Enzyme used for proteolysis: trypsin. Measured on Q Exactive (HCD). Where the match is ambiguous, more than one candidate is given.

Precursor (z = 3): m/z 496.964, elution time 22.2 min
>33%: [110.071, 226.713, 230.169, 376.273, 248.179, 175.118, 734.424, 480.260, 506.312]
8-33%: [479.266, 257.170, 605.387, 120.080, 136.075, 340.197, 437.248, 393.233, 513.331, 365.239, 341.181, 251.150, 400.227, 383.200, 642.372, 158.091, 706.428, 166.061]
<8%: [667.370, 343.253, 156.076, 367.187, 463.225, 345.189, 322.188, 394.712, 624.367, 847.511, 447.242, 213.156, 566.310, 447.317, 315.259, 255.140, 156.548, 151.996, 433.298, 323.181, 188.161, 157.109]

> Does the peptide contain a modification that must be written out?
Yes, it carries a TMT 6/10/11-plex tag on the N-terminus and a TMT 6/10/11-plex tag on K8.

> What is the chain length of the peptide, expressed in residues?
The peptide is 8 residues long.

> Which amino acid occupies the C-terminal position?
Residue: lysine (K).

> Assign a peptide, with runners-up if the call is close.
[+229.1629]-YIVELEHK[+229.1629]
How sure: confident, 99%
Could also be: nothing close

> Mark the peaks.
376.27	y1
513.33	y2
257.17	y2++
642.37	y3
393.23	b1
506.31	b2
605.39	b3
734.42	b4
847.51	b5
624.37	y3-H2O
365.24	a1
706.43	a4
110.07	Imm-H
136.08	Imm-Y
230.17	tag ion

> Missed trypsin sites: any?
Zero.